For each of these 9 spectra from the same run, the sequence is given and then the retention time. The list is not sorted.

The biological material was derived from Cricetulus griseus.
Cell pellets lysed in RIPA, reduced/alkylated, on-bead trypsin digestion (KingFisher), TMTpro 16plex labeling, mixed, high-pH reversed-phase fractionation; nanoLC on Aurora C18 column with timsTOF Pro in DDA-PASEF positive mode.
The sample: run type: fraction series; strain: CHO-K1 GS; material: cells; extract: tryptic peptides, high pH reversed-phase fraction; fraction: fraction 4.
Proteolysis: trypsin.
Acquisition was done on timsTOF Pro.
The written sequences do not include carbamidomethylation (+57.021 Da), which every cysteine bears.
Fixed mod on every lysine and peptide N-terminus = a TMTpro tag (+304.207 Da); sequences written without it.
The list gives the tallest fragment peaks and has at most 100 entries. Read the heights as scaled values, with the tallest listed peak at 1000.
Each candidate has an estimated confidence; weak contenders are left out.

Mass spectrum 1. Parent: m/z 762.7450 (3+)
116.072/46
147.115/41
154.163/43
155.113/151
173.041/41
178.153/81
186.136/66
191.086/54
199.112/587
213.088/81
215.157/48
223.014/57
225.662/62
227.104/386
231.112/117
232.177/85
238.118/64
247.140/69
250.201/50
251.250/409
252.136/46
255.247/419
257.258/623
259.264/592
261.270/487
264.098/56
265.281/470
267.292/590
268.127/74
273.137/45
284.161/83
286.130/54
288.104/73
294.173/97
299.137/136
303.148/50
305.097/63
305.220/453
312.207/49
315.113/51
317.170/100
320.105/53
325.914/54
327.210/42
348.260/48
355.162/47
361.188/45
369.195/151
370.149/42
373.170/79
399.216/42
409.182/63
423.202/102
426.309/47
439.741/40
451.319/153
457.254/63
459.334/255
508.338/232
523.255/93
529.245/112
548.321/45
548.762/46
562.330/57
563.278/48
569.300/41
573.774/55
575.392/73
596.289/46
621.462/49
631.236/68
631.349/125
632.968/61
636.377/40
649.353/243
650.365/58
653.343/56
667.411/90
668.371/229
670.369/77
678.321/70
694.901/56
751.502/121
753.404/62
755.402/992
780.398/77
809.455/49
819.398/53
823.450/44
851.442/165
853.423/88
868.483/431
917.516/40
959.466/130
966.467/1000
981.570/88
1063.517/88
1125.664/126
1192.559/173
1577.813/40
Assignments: 451.319 -> y1 +K; 508.338 -> y2 +G; 668.371 -> y3 +C; 755.402 -> y4 +S; 868.483 -> y5 +L; 981.570 -> y6 +L; 562.330 -> b2 +AW; 780.398 -> b4 +SM; 851.442 -> b5 +A; 966.467 -> b6 +D; 1063.517 -> b7 +P; 1192.559 -> b8 +E; 369.195 -> y4-H2O^2; 631.349 -> b3-H2O
Top hit: AWSMADPELLLSCGK (99%)
Elution time: 154.8 minutes

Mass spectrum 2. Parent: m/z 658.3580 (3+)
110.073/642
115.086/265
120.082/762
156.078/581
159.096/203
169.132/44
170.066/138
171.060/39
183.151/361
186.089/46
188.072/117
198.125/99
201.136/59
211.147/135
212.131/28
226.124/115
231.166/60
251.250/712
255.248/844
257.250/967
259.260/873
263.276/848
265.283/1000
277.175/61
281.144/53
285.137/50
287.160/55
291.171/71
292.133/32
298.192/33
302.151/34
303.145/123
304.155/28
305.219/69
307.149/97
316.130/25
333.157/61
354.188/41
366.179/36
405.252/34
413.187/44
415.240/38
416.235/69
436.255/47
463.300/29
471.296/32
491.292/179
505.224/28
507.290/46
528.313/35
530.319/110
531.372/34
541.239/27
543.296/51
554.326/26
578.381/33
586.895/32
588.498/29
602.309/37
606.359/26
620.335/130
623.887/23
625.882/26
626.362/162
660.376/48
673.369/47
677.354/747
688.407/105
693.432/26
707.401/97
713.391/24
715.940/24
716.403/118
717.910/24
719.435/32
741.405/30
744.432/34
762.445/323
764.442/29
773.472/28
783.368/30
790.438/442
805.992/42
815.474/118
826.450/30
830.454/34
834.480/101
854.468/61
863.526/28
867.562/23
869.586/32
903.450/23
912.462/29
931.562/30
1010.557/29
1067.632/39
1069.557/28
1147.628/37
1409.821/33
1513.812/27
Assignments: 156.078 -> y1 +H; 303.145 -> y2 +F; 416.235 -> y3 +I; 626.362 -> y5 +PI; 830.454 -> y7 +GF; 491.292 -> b1 +W; 620.335 -> b2 +E; 677.354 -> b3 +G; 790.438 -> b4 +L; 1069.557 -> y9-NH3; 463.300 -> a1; 762.445 -> a4; 302.151 -> int GFP; 333.157 -> int QGF; 471.296 -> int FPII; 110.073 -> Imm-H; 120.082 -> Imm-F
Top hit: WEGLPQQGFPIIFH (99%)
Elution time: 163.8 minutes

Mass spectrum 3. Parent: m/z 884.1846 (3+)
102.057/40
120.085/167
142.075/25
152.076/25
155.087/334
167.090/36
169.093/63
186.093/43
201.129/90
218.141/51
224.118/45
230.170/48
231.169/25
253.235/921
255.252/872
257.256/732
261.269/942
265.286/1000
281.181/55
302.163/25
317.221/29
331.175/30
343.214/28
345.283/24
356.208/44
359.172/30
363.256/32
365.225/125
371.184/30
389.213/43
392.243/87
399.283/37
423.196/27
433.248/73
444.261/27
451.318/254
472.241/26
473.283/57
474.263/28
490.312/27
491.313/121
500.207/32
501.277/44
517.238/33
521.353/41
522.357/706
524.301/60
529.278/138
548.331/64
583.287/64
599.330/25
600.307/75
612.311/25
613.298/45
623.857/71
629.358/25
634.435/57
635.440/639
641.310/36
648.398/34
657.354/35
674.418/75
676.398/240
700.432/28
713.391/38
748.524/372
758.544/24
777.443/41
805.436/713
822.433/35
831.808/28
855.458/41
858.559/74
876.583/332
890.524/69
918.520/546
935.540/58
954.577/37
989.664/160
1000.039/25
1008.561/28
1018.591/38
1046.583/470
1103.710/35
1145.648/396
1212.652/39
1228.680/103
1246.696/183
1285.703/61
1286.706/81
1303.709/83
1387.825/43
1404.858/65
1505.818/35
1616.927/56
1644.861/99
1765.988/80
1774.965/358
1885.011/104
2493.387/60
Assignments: 451.318 -> y1 +K; 522.357 -> y2 +A; 635.440 -> y3 +I; 748.524 -> y4 +L; 876.583 -> y5 +Q; 989.664 -> y6 +L; 1103.710 -> y7 +N; 674.418 -> y9^2 +PF; 1404.858 -> y10 +G; 392.243 -> b1 +S; 491.313 -> b2 +V; 548.331 -> b3 +G; 676.398 -> b4 +Q; 805.436 -> b5 +E; 918.520 -> b6 +L; 1046.583 -> b7 +Q; 1145.648 -> b8 +V; 1246.696 -> b9 +T; 1303.709 -> b10 +G; 1774.965 -> b14; 1387.825 -> y10-NH3; 1228.680 -> b9-H2O; 1285.703 -> b10-H2O; 1644.861 -> b13-NH3; 1885.011 -> b15-H2O; 648.398 -> a4; 777.443 -> a5; 890.524 -> a6; 359.172 -> int PFN; 1286.706 -> b10-H2O isotope
Top hit: SVGQELQVTGPFNLQLIAK (99%)
Elution time: 161.4 minutes

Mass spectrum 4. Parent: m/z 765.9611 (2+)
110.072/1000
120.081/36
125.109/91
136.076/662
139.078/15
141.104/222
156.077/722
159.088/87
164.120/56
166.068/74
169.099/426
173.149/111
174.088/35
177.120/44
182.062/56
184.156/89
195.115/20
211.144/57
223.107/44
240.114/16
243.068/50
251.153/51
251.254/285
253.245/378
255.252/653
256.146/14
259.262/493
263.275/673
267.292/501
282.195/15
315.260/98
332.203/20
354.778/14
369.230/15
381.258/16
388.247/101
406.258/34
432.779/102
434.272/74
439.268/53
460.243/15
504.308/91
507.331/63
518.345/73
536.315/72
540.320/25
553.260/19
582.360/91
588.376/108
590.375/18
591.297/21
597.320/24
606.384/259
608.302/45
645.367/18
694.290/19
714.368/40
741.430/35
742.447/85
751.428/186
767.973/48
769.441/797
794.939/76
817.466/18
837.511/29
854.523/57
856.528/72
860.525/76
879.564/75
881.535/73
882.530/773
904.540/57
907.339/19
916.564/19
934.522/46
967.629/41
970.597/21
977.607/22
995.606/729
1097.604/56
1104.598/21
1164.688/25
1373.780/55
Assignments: 156.077 -> y1 +H; 439.268 -> y4 +AIV; 536.315 -> y5 +P; 406.258 -> b1 +T; 606.384 -> b3 +LS; 769.441 -> b4 +Y; 882.530 -> b5 +L; 995.606 -> b6 +L; 588.376 -> b3-H2O; 751.428 -> b4-H2O; 977.607 -> b6-H2O; 141.104 -> int PA-CO; 169.099 -> int PA; 211.144 -> int LP; 110.072 -> Imm-H; 136.076 -> Imm-Y
Top hit: TLSYLLPAIVH (98%)
Elution time: 155.8 minutes

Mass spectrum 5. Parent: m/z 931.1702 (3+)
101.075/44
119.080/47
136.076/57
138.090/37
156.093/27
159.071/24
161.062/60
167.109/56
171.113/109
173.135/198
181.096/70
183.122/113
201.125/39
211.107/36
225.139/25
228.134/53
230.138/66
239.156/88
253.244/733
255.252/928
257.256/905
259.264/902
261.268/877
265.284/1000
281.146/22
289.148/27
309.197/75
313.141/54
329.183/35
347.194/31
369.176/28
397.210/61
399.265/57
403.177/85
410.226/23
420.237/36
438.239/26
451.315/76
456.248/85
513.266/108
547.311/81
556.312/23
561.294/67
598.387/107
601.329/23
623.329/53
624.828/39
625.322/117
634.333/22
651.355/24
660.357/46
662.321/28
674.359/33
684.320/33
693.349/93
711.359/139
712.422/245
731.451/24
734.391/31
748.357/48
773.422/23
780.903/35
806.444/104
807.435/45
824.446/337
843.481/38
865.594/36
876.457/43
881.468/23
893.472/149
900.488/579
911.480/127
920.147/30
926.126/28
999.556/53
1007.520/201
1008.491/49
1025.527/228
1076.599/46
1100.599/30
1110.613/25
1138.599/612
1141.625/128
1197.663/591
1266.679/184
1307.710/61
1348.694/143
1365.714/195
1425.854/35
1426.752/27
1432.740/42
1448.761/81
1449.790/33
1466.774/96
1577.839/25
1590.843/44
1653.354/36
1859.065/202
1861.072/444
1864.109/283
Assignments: 451.315 -> y1 +K; 598.387 -> y2 +F; 712.422 -> y3 +N; 843.481 -> y4 +M; 900.488 -> y5 +G; 999.556 -> y6 +V; 1100.599 -> y7 +T; 1197.663 -> y8 +P; 1426.752 -> y10 +TQ; 420.237 -> b1 +D; 711.359 -> b4 +FGS; 824.446 -> b5 +L; 911.480 -> b6 +S; 1025.527 -> b7 +N; 1138.599 -> b8 +L; 1266.679 -> b9 +Q; 1365.714 -> b10 +V; 1466.774 -> b11 +T; 1307.710 -> y9-H2O; 693.349 -> b4-H2O; 806.444 -> b5-H2O; 893.472 -> b6-H2O; 1007.520 -> b7-H2O; 1008.491 -> b7-NH3; 1348.694 -> b10-NH3; 1448.761 -> b11-H2O; 1577.839 -> b12-NH3; 329.183 -> int QVT
Top hit: DFGSLSNLQVTQPTVGMNFK (99%)
Elution time: 147.8 minutes

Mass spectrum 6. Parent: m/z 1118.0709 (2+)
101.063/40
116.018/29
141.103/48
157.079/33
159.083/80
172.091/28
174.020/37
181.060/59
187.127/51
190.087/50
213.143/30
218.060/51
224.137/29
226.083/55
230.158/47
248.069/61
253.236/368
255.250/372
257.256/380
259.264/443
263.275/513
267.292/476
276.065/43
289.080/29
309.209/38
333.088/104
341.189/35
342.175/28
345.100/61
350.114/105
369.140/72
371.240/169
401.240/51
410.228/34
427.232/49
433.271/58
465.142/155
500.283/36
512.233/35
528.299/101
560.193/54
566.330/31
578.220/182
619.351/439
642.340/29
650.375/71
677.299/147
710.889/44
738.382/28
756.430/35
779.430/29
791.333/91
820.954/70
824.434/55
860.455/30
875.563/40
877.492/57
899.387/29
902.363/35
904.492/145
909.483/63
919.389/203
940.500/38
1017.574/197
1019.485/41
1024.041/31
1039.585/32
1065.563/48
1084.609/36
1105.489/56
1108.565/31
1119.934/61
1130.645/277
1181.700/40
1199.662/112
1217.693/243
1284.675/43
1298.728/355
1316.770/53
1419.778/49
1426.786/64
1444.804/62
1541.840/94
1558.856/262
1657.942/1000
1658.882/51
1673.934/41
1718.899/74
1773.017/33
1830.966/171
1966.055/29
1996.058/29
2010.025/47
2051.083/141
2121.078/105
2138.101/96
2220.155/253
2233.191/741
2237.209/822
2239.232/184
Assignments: 350.114 -> y3 +CGN; 465.142 -> y4 +D; 578.220 -> y5 +I; 677.299 -> y6 +V; 791.333 -> y7 +N; 919.389 -> y8 +Q; 1105.489 -> y10 +SV; 433.271 -> b2 +GA; 619.351 -> b3 +W; 904.492 -> b6 +PST; 1017.574 -> b7 +L; 1130.645 -> b8 +L; 1217.693 -> b9 +S; 1316.770 -> b10 +V; 1444.804 -> b11 +Q; 1558.856 -> b12 +N; 1657.942 -> b13 +V; 333.088 -> y3-NH3; 902.363 -> y8-NH3; 1199.662 -> b9-H2O; 1298.728 -> b10-H2O; 1426.786 -> b11-H2O; 1541.840 -> b12-NH3; 342.175 -> int VQN
Top hit: GAWPSTLLSVQNVIDCGN (99%)
Elution time: 168.9 minutes

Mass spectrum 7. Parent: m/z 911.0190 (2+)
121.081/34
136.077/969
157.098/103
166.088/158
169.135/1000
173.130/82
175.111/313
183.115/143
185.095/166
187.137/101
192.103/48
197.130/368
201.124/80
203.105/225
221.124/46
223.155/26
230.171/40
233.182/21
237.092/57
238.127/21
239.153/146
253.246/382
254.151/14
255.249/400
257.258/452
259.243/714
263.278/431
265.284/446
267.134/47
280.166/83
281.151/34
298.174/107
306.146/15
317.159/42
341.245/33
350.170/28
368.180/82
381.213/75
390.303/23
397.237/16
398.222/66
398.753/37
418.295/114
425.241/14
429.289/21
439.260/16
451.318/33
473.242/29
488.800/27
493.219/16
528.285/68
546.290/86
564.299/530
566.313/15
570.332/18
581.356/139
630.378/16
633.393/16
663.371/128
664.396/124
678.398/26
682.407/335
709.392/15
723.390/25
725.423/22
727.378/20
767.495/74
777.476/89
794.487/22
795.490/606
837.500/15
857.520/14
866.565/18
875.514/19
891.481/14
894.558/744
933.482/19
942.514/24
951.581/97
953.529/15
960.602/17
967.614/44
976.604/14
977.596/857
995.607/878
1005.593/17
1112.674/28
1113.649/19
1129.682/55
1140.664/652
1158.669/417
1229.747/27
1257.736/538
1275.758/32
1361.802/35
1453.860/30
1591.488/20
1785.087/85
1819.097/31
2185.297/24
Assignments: 166.088 -> y1 +F; 267.134 -> y2 +T; 368.180 -> y3 +T; 564.299 -> y5 +PV; 663.371 -> y6 +V; 418.295 -> b1 +L; 581.356 -> b2 +Y; 682.407 -> b3 +T; 795.490 -> b4 +L; 894.558 -> b5 +V; 995.607 -> b6 +T; 1158.669 -> b7 +Y; 1257.736 -> b8 +V; 1453.860 -> b10 +PV; 350.170 -> y3-H2O; 546.290 -> y5-H2O; 664.396 -> b3-H2O; 777.476 -> b4-H2O; 977.596 -> b6-H2O; 1140.664 -> b7-H2O; 390.303 -> a1; 767.495 -> a4; 866.565 -> a5; 967.614 -> a6; 1229.747 -> a8; 201.124 -> int VT; 280.166 -> int PVT-H2O; 298.174 -> int PVT; 136.077 -> Imm-Y
Top hit: LYTLVTYVPVTTF (99%)
Elution time: 174.3 minutes

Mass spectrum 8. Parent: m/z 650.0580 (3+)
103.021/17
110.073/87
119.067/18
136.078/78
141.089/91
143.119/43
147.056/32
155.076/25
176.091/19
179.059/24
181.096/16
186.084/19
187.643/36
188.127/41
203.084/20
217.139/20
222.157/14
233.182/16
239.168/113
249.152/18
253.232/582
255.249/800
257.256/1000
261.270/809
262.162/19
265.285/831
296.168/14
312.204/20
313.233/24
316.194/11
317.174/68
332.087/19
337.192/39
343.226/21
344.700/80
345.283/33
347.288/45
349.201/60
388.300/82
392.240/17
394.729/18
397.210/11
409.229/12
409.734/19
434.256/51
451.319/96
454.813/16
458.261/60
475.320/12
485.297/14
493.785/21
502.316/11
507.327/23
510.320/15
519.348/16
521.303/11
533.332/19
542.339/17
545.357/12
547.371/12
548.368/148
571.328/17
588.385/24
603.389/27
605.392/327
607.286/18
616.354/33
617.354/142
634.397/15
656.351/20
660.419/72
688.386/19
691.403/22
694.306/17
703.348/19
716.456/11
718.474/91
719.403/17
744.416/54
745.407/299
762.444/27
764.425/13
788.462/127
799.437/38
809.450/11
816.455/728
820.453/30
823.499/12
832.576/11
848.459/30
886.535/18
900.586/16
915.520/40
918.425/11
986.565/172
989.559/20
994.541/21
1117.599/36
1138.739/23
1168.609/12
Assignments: 451.319 -> y1 +K; 548.368 -> y2 +P; 605.392 -> y3 +G; 718.474 -> y4 +I; 617.354 -> b4; 688.386 -> b5 +A; 745.407 -> b6 +G; 816.455 -> b7 +A; 915.520 -> b8 +V; 986.565 -> b9 +A; 1117.599 -> b10 +M; 485.297 -> b2-H2O; 475.320 -> a2
Top hit: PTGGAGAVAMLIGPK (99%)
Elution time: 129.1 minutes

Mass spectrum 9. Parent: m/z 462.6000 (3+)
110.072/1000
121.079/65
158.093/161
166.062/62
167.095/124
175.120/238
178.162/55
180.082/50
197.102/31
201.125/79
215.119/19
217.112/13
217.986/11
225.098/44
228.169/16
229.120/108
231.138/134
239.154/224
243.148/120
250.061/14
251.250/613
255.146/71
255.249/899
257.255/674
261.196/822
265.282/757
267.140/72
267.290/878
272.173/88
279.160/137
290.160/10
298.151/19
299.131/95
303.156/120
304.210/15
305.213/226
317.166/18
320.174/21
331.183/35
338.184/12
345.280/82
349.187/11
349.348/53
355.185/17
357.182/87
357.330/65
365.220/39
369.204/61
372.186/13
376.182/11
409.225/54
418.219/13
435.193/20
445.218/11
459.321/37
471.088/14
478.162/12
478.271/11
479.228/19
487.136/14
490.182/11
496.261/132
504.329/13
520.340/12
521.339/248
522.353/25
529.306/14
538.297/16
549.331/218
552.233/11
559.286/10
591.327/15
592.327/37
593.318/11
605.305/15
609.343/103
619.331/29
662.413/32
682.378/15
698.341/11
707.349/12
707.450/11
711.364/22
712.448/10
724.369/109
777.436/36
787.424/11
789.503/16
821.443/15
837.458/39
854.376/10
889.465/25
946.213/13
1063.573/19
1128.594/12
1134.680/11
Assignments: 175.120 -> y1 +R; 272.173 -> y2 +P; 409.225 -> y3 +H; 496.261 -> y4 +S; 609.343 -> y5 +L; 724.369 -> y6 +D; 837.458 -> y7 +L; 549.331 -> b2 +PF; 662.413 -> b3 +L; 777.436 -> b4 +D; 158.093 -> y1-NH3; 255.146 -> y2-NH3; 479.228 -> y4-NH3; 591.327 -> y5-H2O; 592.327 -> y5-NH3; 707.349 -> y6-NH3; 521.339 -> a2; 376.182 -> int FLD; 110.072 -> Imm-H; 305.213 -> tag ion
Top hit: PFLDLSHPR (99%)
Elution time: 93.5 minutes